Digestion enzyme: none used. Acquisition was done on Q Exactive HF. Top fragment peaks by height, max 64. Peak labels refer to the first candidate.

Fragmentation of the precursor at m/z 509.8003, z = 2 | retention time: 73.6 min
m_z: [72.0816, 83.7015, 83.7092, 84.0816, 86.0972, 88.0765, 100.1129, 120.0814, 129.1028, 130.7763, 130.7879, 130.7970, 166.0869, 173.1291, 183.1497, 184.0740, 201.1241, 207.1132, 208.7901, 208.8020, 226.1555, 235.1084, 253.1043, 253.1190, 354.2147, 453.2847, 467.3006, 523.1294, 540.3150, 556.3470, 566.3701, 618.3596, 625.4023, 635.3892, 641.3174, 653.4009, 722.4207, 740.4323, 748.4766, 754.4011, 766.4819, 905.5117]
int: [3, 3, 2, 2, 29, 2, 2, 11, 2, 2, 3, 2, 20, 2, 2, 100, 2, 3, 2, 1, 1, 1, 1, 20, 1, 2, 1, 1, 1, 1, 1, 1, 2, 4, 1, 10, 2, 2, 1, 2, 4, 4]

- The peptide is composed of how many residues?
  9 residues in total.

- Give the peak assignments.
  72.08 = immonium V, 84.08 = immonium K-NH3, 86.10 = immonium L/I, 120.08 = immonium F, 166.09 = y1, 173.13 = int SI-CO, 183.15 = a2, 201.12 = int SI, 226.16 = int PK, 235.11 = y2-H2O, 253.12 = y2, 354.21 = int PKQ, 453.28 = int PKQV, 467.30 = b4, 540.32 = int PKQVS, 566.37 = b5, 625.40 = a6, 635.39 = b6-H2O, 653.40 = b6, 748.48 = b7-H2O, 766.48 = b7, 905.51 = y8

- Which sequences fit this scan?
  IPKQVSISF (0.95)

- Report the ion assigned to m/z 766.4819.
  Peak m/z 766.4819 -> b7: the first 7 residues (IPKQVSI), charge 1+.

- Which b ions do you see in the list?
  b4, b5, b6 and b7.

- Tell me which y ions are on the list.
  y1, y2 and y8.